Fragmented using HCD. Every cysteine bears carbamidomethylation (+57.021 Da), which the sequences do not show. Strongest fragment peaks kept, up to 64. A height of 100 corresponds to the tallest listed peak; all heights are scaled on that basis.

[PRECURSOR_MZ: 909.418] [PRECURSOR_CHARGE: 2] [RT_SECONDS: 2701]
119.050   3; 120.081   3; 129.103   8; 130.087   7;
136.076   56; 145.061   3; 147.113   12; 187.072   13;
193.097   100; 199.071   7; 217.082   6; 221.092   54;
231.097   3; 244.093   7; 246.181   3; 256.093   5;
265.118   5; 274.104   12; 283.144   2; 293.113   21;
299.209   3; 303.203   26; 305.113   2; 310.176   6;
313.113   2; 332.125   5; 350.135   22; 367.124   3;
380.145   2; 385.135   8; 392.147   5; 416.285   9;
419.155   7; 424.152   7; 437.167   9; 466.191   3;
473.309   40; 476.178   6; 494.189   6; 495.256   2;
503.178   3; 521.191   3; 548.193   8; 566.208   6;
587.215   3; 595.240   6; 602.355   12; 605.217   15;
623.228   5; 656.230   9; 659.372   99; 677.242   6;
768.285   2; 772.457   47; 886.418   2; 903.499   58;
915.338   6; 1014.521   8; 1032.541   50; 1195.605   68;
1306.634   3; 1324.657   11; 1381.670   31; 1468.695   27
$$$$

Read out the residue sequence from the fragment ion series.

With a charge of 2+, the precursor at m/z 909.418 amounts to 1816.821 Da as a neutral molecule.

y ions, from the C-terminus, starting at water plus a proton (19.018):
y1 147.113: +128.095 = K
y2 246.181: +99.068 = V
y3 303.203: +57.022 = G
y4 416.285: +113.082 = L/I
y5 473.309: +57.024 = G
y6 602.355: +129.046 = E
y7 659.372: +57.017 = G
y8 772.457: +113.085 = L/I
y9 903.499: +131.042 = M
y10 1032.541: +129.042 = E
y11 1195.605: +163.064 = Y
y12 1324.657: +129.052 = E
y13 1381.670: +57.013 = G
y14 1468.695: +87.025 = S
From the final y ion to the full peptide (MH+): 349.13 = a gap (could be W + Y, in either order)

b-ion ladder, read starting at the N-terminus, from a single proton (1.007):
b2 221.092: +220.085 = a gap (could be G + Y, in either order)
b3 350.135: +129.043 = E
b4 437.167: +87.032 = S
b5 494.189: +57.022 = G
b6 623.228: +129.039 = E
b8 915.338: +292.110 = a gap (could be E + Y, in either order)

Sequence with mass gaps: [gap 220.085]ESGEYEMLGEGLGVK. Each L may be isoleucine.

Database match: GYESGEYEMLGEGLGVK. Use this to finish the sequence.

GY weighs 220.085, for the gap of 220.085.
Whole peptide: calculated 1816.819 Da, measured 1816.821.

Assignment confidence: very strong
Ion assignments: 193.097 a2, 659.372 y7, 1195.605 y11, 903.499 y9, 136.076 imm Y, 221.092 b2, 1032.541 y10, 772.457 y8, 473.309 y5, 1381.670 y13, 1468.695 y14, 303.203 y3, 350.135 b3, 293.113 int YE, 605.217 b6-18, 187.072 int GE, 147.113 y1, 602.355 y6, 274.104 int ESG, 1324.657 y12, 416.285 y4, 437.167 b4, 1014.521 y10-18, 129.103 y1-18, 424.152 int YEM, 419.155 b4-18, 244.093 int GEG, 199.071 int ES-18, 130.087 y1-17, 494.189 b5, 915.338 b8, 595.240 a6, 476.178 b5-18, 217.082 int ES, 623.228 b6, 256.093 int ESG-18, 265.118 int YE-28, 332.125 b3-18, 1306.634 y12-18, 466.191 a5, 246.181 y2, 145.061 int SG, 380.145 int YES, 768.285 b7-18